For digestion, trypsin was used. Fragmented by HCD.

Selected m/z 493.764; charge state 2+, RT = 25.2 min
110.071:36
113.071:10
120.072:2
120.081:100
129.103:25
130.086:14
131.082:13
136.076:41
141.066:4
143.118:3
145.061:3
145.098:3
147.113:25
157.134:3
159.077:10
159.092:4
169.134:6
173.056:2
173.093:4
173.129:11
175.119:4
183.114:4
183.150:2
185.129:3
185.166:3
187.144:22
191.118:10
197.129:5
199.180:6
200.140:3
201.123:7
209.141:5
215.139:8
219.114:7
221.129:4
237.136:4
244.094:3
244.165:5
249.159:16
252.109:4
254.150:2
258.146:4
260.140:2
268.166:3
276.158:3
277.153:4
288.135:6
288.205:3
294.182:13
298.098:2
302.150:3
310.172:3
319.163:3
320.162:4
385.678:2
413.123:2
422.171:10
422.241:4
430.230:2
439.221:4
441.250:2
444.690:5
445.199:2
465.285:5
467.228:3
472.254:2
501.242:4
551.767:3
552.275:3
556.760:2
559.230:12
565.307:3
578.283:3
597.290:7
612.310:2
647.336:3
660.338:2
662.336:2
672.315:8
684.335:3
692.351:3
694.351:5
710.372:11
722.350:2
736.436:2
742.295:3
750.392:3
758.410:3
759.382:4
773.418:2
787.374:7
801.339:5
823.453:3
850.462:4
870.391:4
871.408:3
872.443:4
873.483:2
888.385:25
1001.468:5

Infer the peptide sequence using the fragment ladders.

The precursor sits at m/z 493.764 with charge 2+, so the neutral mass is 985.513 Da.

We read the y series from the C-terminus, starting from water plus a proton (19.018):
y1 147.113: +128.095 = K
y2 276.158: +129.045 = E
y3 439.221: +163.063 = Y
y5 597.290: +158.069 = possibly A + S, or G + T
y6 710.372: +113.082 = L/I
y7 823.453: +113.081 = L/I
Whole peptide (MH+) minus the last y ion: 163.07 = Y

From these steps alone: YLL[gap 158.069]YEK. L is written for L/I.

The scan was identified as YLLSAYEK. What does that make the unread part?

158.069 = SA (calculated 158.069)
Whole peptide: calculated 985.512 Da, measured 985.513.

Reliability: near certain
Peak assignments: y1 +K (147.113); y2 +E (276.158); y3 +Y (439.221); y5 +SA (597.290); y6 +L (710.372); y7 +L (823.453); b2 +YL (277.153); y1-H2O (129.103); y1-NH3 (130.086); y2-H2O (258.146); y6-H2O (692.351); a2 (249.159); imm(Y) (136.076)
Probably co-isolated: GTFATLSELHC(+57.02)DK, 3+, precursor 493.57. Ions: b2 (159.077); y3 (422.171); y4 (559.230); y5 (672.315); y7 (888.385); y8 (1001.468)